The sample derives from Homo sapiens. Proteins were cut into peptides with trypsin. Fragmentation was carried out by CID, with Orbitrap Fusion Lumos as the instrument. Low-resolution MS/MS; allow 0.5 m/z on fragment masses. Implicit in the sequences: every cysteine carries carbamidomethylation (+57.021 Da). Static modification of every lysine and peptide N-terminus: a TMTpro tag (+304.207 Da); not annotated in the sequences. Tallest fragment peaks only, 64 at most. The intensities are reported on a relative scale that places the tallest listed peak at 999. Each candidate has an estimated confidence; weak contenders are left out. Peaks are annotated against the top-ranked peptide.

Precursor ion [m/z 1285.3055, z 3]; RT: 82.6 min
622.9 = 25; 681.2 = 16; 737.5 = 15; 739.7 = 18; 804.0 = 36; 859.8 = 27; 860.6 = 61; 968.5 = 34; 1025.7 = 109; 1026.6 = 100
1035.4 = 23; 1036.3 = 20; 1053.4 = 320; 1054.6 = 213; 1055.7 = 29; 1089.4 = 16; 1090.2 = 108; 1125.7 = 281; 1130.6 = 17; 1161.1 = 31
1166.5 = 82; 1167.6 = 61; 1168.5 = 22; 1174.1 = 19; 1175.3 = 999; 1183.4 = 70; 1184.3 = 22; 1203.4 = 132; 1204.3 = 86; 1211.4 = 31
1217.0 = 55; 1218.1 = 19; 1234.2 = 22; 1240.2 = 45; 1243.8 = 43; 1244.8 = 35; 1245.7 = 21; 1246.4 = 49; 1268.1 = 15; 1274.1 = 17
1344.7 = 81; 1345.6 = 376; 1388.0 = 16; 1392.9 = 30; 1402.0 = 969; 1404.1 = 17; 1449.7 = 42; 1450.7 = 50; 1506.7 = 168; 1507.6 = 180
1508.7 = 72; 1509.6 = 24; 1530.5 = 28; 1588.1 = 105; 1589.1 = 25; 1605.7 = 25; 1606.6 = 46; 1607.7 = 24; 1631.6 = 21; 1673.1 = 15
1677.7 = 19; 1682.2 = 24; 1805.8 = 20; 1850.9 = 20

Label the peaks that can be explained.
737.5 (b1), 1025.7 (b13²⁺), 1035.4 (y10-H2O), 1053.4 (y10), 1054.6 (y10 isotope), 1166.5 (y11), 1167.6 (y11 isotope), 1203.4 (b17²⁺), 1243.8 (b5), 1244.8 (b5 isotope), 1344.7 (b20²⁺), 1449.7 (y14), 1506.7 (y15), 1507.6 (y15 isotope), 1605.7 (y16)

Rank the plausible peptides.
KYTELPHGAISEDQAVGPADIPCDSTGQTST
ID confidence: 99%

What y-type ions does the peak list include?
y10, y11, y14, y15 and y16.

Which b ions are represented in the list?
b1, b5, b13, b17 and b20.

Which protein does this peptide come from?
dCTP pyrophosphatase 1 (DCTPP1, Q9H773), residues 140 to 170.

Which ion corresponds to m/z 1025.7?
The peak at m/z 1025.7 is b13²⁺: the first 13 residues (KYTELPHGAISED), charge 2+.